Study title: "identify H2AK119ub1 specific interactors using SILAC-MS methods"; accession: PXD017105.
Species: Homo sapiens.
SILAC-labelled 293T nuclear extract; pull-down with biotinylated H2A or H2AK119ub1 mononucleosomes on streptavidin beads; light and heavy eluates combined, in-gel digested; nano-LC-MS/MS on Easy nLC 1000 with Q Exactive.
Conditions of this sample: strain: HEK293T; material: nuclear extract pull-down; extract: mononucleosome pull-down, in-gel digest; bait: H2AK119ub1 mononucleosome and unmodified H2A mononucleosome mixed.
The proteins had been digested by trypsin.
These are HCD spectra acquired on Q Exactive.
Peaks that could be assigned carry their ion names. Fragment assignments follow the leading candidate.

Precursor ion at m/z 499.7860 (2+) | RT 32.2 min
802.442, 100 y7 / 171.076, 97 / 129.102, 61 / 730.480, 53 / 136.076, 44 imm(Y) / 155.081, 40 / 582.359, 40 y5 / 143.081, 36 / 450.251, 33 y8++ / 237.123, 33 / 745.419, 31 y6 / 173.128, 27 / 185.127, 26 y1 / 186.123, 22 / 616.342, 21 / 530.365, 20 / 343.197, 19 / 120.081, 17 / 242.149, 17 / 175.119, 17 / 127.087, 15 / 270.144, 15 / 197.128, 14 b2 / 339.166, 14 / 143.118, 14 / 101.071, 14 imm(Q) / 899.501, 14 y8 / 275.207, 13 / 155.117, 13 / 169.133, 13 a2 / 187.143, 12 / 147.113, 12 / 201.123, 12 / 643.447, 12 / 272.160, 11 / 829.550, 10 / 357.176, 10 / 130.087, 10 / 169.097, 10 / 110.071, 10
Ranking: {"VPGYGLQVR(+10)": "99%"}
Elemental formula: C39[13C]6H73N9[15N]4O12
Calculated mass: 997.5584 Da
Mass error: -1.0 ppm
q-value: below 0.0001
Protein: Pre-mRNA-splicing factor CWC25 homolog (CWC25, Q9NXE8)
Residues: 224-232
Organism: Homo sapiens
Observed mass: 997.557 Da
Residues whose order the peaks leave open: G5-V8